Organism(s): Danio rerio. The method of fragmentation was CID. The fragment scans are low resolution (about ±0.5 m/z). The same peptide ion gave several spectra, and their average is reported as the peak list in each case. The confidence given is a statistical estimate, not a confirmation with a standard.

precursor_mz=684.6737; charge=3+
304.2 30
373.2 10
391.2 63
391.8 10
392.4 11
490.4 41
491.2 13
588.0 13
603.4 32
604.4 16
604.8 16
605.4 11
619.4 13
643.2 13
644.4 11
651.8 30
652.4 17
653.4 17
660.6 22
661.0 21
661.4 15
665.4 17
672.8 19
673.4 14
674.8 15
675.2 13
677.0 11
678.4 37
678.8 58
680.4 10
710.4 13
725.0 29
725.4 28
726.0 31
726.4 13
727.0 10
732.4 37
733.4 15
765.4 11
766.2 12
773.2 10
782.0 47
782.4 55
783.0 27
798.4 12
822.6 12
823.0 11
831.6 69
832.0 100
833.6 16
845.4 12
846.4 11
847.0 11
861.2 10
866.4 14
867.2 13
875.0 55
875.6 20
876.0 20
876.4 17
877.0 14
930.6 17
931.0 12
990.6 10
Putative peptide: LNTEC[Carbamidomethyl]FLQNSLELVSER
Posterior probability: 0.99
Competing matches: n/a
Elemental formula: C87H142N24O31S | Matched intensity: 42% | Stretches of unproven order: L1-F6, Q8-S10, E16-R17
Peak labels: y2 (304.2); y3-H2O (373.2); y3 (391.2); y4 (490.4); y4 iso1 (491.2); y10++ (588.0); y5 (603.4); b11-H2O++ (651.8); b11++ (661.0); precursor-H2O+++ (678.8); b12++ (725.4); y6 (732.4); y6 iso1 (733.4); b6 (765.4); b13++ (782.0); b14-H2O++ (822.6); b14++ (831.6); y7 (845.4); b15++ (875.0)